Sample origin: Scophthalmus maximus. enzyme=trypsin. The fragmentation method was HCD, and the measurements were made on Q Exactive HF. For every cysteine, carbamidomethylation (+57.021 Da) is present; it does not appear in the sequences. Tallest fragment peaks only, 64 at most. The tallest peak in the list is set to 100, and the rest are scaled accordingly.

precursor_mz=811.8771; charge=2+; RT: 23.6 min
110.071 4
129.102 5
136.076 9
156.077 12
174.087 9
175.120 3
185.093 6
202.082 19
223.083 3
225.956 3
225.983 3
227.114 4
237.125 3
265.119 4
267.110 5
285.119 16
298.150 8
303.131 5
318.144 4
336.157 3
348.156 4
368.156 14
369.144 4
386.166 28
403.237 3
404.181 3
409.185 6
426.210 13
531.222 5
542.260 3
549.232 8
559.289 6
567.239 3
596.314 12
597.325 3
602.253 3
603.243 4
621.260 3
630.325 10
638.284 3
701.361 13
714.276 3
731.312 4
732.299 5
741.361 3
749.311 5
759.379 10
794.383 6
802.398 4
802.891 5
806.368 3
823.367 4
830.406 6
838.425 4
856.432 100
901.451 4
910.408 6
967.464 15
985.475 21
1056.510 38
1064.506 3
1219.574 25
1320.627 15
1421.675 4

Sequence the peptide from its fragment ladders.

The precursor, m/z 811.8771 with charge state 2+, has neutral mass 1621.740 Da.

Beginning at water plus a proton (19.018), read the y ions from the C-terminus:
y1 156.077: +137.059 = H
y2 227.114: +71.037 = A
y3 298.150: +71.036 = A
y4 426.210: +128.060 = Q
y6 596.314: +170.104 = a gap consistent with A + V, or G + L/I
y7 759.379: +163.065 = Y
y8 856.432: +97.053 = P
y9 985.475: +129.043 = E
y10 1056.510: +71.035 = A
y11 1219.574: +163.064 = Y
y12 1320.627: +101.053 = T
y13 1421.675: +101.048 = T
Going from the last y ion to the whole peptide (MH+): 201.07 = a gap consistent with N + S

b series read N-terminus first; origin at a proton (1.007):
b2 202.082: +201.075 = a gap consistent with N + S
b3 303.131: +101.049 = T
b4 404.181: +101.050 = T
b5 567.239: +163.058 = Y
b6 638.284: +71.045 = A

Combined: [201.075]TTYAEPY[170.104]QAAH. These steps give only the mass of each gap.

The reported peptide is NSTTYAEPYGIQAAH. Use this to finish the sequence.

The gap of 201.075 is NS, calculated 201.075.
The gap of 170.104 is GI, calculated 170.106.
The whole peptide comes to 1621.737 Da, against 1621.740 measured.

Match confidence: very strong, 99%
Peak assignments: 156.077 -> y1; 227.114 -> y2; 298.150 -> y3; 426.210 -> y4; 596.314 -> y6; 759.379 -> y7; 856.432 -> y8; 985.475 -> y9; 1056.510 -> y10; 1219.574 -> y11; 1320.627 -> y12; 1421.675 -> y13; 202.082 -> b2; 303.131 -> b3; 404.181 -> b4; 567.239 -> b5; 638.284 -> b6; 409.185 -> y4-NH3; 967.464 -> y9-H2O; 285.119 -> b3-H2O; 386.166 -> b4-H2O; 549.232 -> b5-H2O; 749.311 -> b7-H2O; 174.087 -> a2; 237.125 -> internal-TY-CO; 265.119 -> internal-TY; 318.144 -> internal-PYG; 336.157 -> internal-TYA; 559.289 -> internal-PYGIQ; 630.325 -> internal-PYGIQA; 110.071 -> imm. H; 136.076 -> imm. Y